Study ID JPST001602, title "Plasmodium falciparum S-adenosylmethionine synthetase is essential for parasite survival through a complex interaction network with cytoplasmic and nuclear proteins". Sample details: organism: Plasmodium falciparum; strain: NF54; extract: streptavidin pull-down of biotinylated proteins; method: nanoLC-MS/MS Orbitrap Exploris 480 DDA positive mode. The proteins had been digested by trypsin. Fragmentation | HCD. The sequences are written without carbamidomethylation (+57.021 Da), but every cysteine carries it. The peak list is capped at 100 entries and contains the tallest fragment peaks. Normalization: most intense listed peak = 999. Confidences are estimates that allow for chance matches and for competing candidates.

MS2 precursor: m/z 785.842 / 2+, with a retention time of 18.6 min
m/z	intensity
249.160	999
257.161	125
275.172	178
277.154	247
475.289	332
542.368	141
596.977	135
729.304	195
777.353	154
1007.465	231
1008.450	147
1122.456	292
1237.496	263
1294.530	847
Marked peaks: a2 at 249.160, y11 at 1294.530, y4 at 475.289, y9 at 1122.456, y10 at 1237.496, b2 at 277.154, y8 at 1007.465, y12^2+ at 729.304, y2 at 275.172, y2-18 at 257.161
Call: LYGDDCNEESIQK - almost certain, 99%
Mods: only the fixed ones
Calculated mass: 1569.6617 Da
Bond coverage: 7 of 12
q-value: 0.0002
Precursor neutral mass: 1569.669 Da
Order not shown by the fragments: C6-E9, S10-I11, Q12-K13